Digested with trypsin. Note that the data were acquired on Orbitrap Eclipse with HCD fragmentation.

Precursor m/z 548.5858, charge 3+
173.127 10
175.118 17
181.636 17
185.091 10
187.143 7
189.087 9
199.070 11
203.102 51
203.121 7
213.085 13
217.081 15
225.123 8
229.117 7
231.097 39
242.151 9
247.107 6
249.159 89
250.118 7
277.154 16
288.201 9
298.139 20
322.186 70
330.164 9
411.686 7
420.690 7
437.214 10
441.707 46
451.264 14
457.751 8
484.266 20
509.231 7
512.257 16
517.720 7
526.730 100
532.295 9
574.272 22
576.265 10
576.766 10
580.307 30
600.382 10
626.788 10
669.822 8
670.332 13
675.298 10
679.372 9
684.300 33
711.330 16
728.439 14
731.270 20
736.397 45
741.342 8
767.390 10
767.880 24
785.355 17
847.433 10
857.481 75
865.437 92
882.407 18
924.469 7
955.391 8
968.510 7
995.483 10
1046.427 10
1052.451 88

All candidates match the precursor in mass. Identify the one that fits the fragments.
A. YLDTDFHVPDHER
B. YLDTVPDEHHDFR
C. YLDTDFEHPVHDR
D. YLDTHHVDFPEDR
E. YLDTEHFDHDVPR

YLDTVPDEHHDFR, listed as B. Matched b and y ions per candidate: 5 for A, 13 for B, 5 for C, 5 for D and 5 for E.

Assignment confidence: very high
Assigned peaks: y1 175.12, a2 249.16, b2 277.15, y2 322.19, LDT internal 330.16, y6-18^2 411.69, y6^2 420.69, y3 437.21, y8-18^2 517.72, y8^2 526.73, y4 574.27, y9^2 576.27, y9^2 M+1 576.77, y10^2 626.79, y11-18^2 675.30, y11^2 684.30, y5 711.33, PDEHHD internal 731.27, y7 955.39, y8 1052.45